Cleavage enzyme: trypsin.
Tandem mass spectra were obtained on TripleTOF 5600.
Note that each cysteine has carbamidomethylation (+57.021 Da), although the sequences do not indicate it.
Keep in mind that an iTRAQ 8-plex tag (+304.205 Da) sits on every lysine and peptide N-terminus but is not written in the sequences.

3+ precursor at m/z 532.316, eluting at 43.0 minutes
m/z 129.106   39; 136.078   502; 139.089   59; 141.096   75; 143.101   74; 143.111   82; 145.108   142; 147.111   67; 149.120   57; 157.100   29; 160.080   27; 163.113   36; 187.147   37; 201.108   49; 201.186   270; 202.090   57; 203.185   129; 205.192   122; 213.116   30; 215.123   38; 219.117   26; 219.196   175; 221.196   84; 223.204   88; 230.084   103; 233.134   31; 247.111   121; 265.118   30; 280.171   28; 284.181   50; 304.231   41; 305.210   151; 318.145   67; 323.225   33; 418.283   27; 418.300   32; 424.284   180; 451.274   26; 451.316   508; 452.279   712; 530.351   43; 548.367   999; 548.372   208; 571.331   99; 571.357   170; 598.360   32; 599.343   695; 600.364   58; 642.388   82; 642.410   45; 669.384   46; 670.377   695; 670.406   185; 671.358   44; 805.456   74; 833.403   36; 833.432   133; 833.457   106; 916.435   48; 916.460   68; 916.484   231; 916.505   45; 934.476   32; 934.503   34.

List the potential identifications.
FFAYTLPK (0.99)

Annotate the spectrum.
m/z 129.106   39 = unknown; 136.078   502 = Y immonium; 139.089   59 = unknown; 141.096   75 = unknown; 143.101   74 = unknown; 143.111   82 = unknown; 145.108   142 = unknown; 147.111   67 = unknown; 149.120   57 = unknown; 157.100   29 = unknown; 160.080   27 = unknown; 163.113   36 = unknown; 187.147   37 = unknown; 201.108   49 = unknown; 201.186   270 = unknown; 202.090   57 = unknown; 203.185   129 = unknown; 205.192   122 = unknown; 213.116   30 = unknown; 215.123   38 = unknown; 219.117   26 = unknown; 219.196   175 = unknown; 221.196   84 = unknown; 223.204   88 = unknown; 230.084   103 = unknown; 233.134   31 = unknown; 247.111   121 = unknown; 265.118   30 = int. YT; 280.171   28 = unknown; 284.181   50 = unknown; 304.231   41 = unknown; 305.210   151 = whole tag; 318.145   67 = unknown; 323.225   33 = unknown; 418.283   27 = unknown; 418.300   32 = unknown; 424.284   180 = a1; 451.274   26 = unknown; 451.316   508 = y1; 452.279   712 = b1; 530.351   43 = unknown; 548.367   999 = unknown; 548.372   208 = y2; 571.331   99 = unknown; 571.357   170 = a2; 598.360   32 = unknown; 599.343   695 = b2; 600.364   58 = unknown; 642.388   82 = a3; 642.410   45 = unknown; 669.384   46 = unknown; 670.377   695 = b3; 670.406   185 = unknown; 671.358   44 = unknown; 805.456   74 = a4; 833.403   36 = unknown; 833.432   133 = unknown; 833.457   106 = b4; 916.435   48 = unknown; 916.460   68 = unknown; 916.484   231 = b5-18; 916.505   45 = unknown; 934.476   32 = unknown; 934.503   34 = b5.